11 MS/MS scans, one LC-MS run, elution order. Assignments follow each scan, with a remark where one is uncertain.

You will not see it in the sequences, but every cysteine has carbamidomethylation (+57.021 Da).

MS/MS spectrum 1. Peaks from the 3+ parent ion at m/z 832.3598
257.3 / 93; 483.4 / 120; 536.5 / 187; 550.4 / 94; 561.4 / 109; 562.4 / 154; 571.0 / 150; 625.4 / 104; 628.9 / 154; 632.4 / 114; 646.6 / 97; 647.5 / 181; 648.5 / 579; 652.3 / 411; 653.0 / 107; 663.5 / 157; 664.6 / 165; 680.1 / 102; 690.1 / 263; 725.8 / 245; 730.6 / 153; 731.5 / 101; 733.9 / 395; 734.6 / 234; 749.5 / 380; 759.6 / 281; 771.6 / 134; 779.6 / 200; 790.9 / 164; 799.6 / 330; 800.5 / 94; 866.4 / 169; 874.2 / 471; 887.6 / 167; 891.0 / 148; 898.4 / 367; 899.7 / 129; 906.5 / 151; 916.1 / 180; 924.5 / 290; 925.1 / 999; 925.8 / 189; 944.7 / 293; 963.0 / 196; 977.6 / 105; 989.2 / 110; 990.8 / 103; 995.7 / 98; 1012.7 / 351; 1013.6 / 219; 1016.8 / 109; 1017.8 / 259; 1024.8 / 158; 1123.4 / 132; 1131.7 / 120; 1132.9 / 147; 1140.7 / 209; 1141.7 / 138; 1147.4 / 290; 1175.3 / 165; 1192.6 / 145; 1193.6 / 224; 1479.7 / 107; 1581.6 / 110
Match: SDPYGQTGGSGNAYQNAYQSSGASK (90%)
Peak annotations: 536.5 y6 | 561.4 b12²⁺ | 571.0 y11²⁺ | 647.5 y7-NH3 | 648.5 b6 | 652.3 y12²⁺ | 664.6 y7 | 749.5 b7 | 799.6 b16²⁺ | 874.2 y18²⁺ | 898.4 y9 | 924.5 y19²⁺ | 995.7 y10-NH3 | 1012.7 y10 | 1013.6 y10+i | 1131.7 b23²⁺ | 1140.7 y11 | 1141.7 y11+i | 1147.4 y23²⁺ | 1175.3 b24²⁺ | 1192.6 b13

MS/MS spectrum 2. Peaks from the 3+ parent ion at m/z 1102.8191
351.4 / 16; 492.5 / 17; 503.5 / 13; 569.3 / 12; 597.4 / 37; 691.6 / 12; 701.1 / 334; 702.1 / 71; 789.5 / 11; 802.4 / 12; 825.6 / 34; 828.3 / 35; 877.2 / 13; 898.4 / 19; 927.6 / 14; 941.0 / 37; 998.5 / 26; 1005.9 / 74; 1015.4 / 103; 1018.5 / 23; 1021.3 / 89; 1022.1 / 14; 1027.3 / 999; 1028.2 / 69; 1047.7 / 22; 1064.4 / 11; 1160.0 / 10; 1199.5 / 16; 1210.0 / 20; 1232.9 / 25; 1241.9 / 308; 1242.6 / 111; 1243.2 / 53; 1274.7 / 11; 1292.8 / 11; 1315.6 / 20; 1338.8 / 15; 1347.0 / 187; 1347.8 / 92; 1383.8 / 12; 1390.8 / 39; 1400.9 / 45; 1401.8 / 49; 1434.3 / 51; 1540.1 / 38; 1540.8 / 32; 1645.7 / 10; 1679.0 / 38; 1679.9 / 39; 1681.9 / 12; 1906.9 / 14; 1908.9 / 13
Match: EVPDSSPIPSVM[Oxidation]GDYNSDPPCSSSNPANNKK (60%)
Peak annotations: 597.4 b6-H2O | 701.1 y13²⁺ | 825.6 b8 | 828.3 y23³⁺ | 1021.3 y29-NH3³⁺ or y29-H2O³⁺ | 1027.3 y29³⁺ | 1241.9 y23²⁺ | 1347.0 y25²⁺ | 1400.9 y13 | 1401.8 y13+i | 1540.1 y29²⁺

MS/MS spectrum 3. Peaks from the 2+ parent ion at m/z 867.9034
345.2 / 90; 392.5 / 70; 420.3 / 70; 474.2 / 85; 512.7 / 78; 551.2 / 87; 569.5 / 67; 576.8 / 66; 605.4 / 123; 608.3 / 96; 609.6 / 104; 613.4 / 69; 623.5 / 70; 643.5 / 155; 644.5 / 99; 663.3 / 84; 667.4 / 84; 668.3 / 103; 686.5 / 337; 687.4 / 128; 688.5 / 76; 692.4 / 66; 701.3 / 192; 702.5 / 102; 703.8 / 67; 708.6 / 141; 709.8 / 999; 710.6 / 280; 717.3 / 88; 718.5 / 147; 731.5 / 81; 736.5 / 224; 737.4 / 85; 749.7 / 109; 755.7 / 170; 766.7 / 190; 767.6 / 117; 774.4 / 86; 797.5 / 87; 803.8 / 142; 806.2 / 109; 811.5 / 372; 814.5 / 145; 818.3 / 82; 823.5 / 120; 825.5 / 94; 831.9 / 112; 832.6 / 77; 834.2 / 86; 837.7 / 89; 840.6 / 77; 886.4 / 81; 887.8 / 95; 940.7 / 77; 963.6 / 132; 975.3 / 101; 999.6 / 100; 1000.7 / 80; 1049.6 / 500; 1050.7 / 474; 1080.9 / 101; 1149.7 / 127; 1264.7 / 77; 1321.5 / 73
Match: DSDPGDVSLLQTSGSEK (90%)
Peak annotations: 345.2 y3-H2O | 420.3 y4 | 569.5 b6-H2O | 608.3 y6 | 623.5 y12-H2O²⁺ | 668.3 b7-H2O | 686.5 b7 | 687.4 b7+i | 709.8 y14²⁺ | 718.5 y7-H2O | 736.5 y7 | 737.4 y7+i | 832.6 y8-NH3 | 886.4 b9 | 999.6 b10 | 1000.7 b10+i | 1049.6 y10

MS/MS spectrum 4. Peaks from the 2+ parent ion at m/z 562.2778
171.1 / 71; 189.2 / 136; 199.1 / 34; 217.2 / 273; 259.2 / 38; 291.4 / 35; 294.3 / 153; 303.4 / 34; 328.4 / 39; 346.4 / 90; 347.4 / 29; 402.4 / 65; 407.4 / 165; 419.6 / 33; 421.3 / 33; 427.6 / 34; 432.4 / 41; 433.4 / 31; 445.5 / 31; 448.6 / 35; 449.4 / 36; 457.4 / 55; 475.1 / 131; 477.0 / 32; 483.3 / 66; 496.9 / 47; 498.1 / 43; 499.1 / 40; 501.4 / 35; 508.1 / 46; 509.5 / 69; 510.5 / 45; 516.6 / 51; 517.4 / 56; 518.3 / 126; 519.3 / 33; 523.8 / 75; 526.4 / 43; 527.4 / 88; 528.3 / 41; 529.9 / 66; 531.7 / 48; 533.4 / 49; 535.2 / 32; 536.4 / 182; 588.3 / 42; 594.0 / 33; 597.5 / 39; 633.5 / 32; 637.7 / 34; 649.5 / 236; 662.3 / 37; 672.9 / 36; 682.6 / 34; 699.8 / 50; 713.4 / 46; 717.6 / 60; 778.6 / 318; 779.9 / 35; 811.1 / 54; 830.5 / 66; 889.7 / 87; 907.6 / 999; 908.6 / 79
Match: SEEEIEIFK (99%)
Peak annotations: 189.2 a2 | 199.1 b2-H2O | 217.2 b2 | 294.3 y2 | 346.4 b3 | 407.4 y3 | 457.4 b4-H2O | 536.4 y4 | 649.5 y5 | 778.6 y6 | 830.5 b7 | 907.6 y7 | 908.6 y7+i

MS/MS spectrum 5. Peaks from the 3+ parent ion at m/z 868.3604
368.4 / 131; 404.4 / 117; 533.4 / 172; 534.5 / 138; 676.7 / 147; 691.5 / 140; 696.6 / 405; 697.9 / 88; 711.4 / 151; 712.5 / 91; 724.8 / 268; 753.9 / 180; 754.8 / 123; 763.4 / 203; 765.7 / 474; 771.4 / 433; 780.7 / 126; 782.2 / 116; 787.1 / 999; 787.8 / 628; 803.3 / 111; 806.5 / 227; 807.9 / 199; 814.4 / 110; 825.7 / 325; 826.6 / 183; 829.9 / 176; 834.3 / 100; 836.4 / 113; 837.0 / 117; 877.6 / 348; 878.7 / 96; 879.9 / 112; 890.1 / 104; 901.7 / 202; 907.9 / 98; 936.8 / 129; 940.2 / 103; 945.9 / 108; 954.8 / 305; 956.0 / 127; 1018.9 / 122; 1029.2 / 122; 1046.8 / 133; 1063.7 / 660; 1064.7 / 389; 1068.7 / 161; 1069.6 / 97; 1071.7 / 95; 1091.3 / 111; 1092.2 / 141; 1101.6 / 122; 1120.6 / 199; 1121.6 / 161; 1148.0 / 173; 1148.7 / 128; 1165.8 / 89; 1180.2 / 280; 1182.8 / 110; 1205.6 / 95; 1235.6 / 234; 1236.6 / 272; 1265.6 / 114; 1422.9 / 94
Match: [Gln->pyro-Glu]-QQQAHDDAWGDWNNEEYEGSLK (99%)
Peak annotations: 368.4 b3 | 404.4 y4 | 533.4 y5 | 691.5 b6 | 696.6 y6 | 711.4 b12²⁺ | 806.5 b7 | 825.7 b14²⁺ or y7 | 877.6 b8 | 878.7 b8+i | 890.1 b15²⁺ | 954.8 b16²⁺ | 1063.7 b9 | 1064.7 b9+i | 1068.7 y9 | 1069.6 y9+i | 1120.6 b10 | 1121.6 b10+i | 1182.8 y10

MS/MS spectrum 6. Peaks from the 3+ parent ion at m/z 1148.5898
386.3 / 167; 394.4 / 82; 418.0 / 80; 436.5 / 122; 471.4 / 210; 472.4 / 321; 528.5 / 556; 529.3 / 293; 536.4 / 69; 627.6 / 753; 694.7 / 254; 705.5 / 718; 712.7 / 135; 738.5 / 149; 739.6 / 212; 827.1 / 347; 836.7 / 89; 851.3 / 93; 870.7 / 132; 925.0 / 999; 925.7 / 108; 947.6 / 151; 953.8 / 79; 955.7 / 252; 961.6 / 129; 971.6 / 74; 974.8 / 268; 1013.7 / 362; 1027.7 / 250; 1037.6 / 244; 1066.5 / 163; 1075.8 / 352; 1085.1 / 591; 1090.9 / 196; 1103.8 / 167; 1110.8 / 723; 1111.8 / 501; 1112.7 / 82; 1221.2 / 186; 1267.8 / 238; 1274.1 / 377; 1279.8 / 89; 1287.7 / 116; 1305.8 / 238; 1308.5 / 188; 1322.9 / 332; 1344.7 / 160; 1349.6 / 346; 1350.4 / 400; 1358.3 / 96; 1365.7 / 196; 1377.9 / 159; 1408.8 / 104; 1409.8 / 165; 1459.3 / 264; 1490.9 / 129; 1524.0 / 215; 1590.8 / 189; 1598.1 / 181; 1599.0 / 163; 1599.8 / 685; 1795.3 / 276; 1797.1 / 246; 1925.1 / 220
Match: GQSQTGGIGIAGVGNSNVPVGANPSNPISSVVGPQAR (90%)
Peak annotations: 471.4 y4 | 528.5 y5 | 627.6 y6 | 953.8 b11-NH3 | 961.6 b22²⁺ | 1013.7 y10 | 1027.7 b12 | 1110.8 y11 | 1111.8 y11+i | 1279.8 b15-H2O | 1349.6 y29-H2O²⁺ | 1358.3 y29²⁺ | 1599.8 b35²⁺

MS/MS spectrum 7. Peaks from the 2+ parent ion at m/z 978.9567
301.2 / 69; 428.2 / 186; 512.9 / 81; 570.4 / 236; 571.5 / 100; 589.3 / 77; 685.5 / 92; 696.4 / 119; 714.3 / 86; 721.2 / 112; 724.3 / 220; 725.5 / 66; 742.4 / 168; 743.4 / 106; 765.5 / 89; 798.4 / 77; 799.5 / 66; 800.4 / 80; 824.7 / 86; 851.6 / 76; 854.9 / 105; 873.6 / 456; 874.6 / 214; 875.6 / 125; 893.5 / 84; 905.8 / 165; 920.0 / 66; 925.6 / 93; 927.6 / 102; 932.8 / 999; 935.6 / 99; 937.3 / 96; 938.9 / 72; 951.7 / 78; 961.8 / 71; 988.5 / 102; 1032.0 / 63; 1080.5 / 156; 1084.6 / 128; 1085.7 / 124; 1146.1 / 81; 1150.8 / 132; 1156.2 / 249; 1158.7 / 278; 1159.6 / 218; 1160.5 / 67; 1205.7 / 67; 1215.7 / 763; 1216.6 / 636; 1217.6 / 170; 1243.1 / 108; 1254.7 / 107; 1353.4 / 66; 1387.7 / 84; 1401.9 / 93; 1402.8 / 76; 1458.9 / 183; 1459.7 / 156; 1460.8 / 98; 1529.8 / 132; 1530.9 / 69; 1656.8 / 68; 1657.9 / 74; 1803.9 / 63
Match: GPTGDAGWGGIDGMDGLVGPK (99%)
Peak annotations: 301.2 y3 | 428.2 b5 | 570.4 y6 | 571.5 y6+i | 685.5 y7 | 724.3 b8-H2O | 742.4 b8 | 765.5 y16²⁺ | 798.4 y8-H2O | 851.6 y18²⁺ | 873.6 y9 | 874.6 y9+i | 951.7 b11-H2O | 988.5 y10 | 1084.6 b12 | 1158.7 y12 | 1159.6 y12+i | 1215.7 y13 | 1216.6 y13+i | 1254.7 b14-H2O | 1387.7 b15 | 1401.9 y14 | 1402.8 y14+i | 1458.9 y15 | 1529.8 y16 | 1530.9 y16+i | 1656.8 b18 | 1657.9 b18+i

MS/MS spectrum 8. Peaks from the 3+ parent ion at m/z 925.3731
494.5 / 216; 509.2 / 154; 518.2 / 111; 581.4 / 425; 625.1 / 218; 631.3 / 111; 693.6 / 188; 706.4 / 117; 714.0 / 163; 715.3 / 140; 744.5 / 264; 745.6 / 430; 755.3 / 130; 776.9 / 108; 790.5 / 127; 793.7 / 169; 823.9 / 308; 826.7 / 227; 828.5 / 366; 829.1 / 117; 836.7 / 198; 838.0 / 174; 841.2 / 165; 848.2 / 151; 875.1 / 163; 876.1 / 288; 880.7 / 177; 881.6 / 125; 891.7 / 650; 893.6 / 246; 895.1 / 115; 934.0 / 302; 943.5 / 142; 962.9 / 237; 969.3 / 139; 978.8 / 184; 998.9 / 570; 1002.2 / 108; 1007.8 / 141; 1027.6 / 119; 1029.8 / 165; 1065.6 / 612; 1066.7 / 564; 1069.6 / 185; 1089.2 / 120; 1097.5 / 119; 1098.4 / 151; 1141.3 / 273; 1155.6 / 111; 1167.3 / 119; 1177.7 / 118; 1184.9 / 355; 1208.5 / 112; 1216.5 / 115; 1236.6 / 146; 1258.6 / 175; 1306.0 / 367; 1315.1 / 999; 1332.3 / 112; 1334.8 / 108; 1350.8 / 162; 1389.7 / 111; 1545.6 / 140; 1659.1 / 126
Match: YTDSNGNSDDM[Oxidation]DGSSFSSFYSSFIK (90%)
Peak annotations: 494.5 y4 | 581.4 y5 or b5 | 744.5 y6 | 891.7 y7 | 978.8 y8 | 1065.6 y9 | 1069.6 b10 | 1097.5 b20²⁺ or y20²⁺ | 1141.3 b21²⁺ | 1184.9 b22²⁺ | 1216.5 b11 | 1306.0 y24²⁺ or b24-H2O²⁺

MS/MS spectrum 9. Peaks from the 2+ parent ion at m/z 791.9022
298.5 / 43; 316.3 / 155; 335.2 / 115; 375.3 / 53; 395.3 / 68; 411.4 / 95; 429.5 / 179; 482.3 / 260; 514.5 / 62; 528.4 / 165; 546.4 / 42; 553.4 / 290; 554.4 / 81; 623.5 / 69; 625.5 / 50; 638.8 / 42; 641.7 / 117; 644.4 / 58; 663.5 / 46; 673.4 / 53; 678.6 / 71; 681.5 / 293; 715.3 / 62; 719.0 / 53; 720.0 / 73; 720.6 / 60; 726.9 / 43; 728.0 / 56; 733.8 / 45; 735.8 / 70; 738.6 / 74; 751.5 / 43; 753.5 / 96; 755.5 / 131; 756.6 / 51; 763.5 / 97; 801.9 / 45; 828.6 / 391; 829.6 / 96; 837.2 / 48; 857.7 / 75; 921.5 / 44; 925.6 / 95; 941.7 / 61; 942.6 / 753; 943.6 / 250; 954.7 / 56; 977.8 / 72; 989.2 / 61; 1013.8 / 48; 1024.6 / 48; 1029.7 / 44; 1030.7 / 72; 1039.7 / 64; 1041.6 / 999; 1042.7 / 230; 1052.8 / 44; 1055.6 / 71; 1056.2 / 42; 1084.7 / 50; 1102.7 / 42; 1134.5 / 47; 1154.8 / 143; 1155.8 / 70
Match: ISDLIVNFQAFCR (99%)
Peak annotations: 316.3 b3 | 335.2 y2 | 411.4 b4-H2O | 429.5 b4 | 482.3 y3 | 514.5 a5 | 553.4 y4 | 554.4 y4+i | 623.5 b6-H2O | 663.5 y5-H2O | 681.5 y5 | 738.6 b7-NH3 | 755.5 b7 | 756.6 b7+i | 828.6 y6 | 829.6 y6+i | 942.6 y7 | 943.6 y7+i | 1024.6 y8-NH3 | 1030.7 b9 | 1041.6 y8 | 1042.7 y8+i | 1084.7 b10-NH3 | 1154.8 y9 | 1155.8 y9+i

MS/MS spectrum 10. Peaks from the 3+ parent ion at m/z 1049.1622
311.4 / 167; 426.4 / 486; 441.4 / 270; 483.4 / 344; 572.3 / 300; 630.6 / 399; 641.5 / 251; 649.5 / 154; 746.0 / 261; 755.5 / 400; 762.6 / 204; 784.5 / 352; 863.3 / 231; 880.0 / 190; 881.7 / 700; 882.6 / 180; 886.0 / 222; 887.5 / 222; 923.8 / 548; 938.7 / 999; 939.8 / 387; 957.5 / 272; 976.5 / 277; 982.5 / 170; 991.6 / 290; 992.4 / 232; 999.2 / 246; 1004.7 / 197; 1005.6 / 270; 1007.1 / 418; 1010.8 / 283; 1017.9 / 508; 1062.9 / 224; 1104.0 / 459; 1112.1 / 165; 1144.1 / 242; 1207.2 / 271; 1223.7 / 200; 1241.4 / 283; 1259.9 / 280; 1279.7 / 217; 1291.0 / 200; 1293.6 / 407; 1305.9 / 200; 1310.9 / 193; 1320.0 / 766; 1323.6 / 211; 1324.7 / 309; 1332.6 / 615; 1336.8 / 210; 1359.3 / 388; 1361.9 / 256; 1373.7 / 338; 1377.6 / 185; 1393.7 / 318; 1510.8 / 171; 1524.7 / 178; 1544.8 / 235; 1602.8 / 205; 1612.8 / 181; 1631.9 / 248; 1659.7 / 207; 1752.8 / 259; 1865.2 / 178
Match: FDVFGPNQVSGNNFIDLDNNGPPGFGPPGR (90%)
Peak annotations: 311.4 y3-H2O | 426.4 y4 | 441.4 y9²⁺ | 483.4 y5 | 630.6 y6 | 641.5 y13²⁺ | 755.5 y15²⁺ | 762.6 b14²⁺ | 784.5 y8 | 881.7 y9 | 882.6 y9+i | 887.5 b8-H2O | 938.7 y10 | 939.8 y10+i | 1004.7 b9 | 1062.9 y21-H2O²⁺ | 1291.0 y25²⁺ | 1865.2 b17

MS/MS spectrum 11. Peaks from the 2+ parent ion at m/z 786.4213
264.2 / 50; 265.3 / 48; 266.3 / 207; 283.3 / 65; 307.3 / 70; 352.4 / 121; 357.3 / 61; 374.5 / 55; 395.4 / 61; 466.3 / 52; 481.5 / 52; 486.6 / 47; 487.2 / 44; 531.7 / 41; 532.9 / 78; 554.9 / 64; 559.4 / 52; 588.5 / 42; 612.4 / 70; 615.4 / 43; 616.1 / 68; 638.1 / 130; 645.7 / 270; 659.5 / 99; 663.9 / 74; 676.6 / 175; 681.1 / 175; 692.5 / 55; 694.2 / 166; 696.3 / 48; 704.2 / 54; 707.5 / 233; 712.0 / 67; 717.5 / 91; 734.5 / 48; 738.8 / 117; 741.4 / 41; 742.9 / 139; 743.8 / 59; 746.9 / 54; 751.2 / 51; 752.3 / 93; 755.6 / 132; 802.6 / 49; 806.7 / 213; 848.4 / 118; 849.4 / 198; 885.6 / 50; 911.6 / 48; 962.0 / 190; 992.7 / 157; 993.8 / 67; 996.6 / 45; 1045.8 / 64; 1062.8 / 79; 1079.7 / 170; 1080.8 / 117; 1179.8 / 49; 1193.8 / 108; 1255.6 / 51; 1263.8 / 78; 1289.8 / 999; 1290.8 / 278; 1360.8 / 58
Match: NPAPLSWVWFGAVK (99%)
Peak annotations: 266.3 b3-NH3 | 283.3 b3 | 352.4 a4 | 357.3 y4-NH3 | 645.7 y11²⁺ | 681.1 y12²⁺ | 707.5 y6 | 806.7 y7 | 848.4 b8-NH3 | 992.7 y8 | 993.8 y8+i | 1079.7 y9 | 1080.8 y9+i | 1255.6 b11 | 1289.8 y11 | 1290.8 y11+i | 1360.8 y12

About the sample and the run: The analysed material came from Drosophila melanogaster. tagged TIM or PER with kinases, plus PRL-1 or PRL-1 dsRNA. Enzymatic digestion was performed using trypsin. Mass spectrometer LTQ Orbitrap Elite, fragmentation CID. Fragment m/z values are accurate only to about 0.5.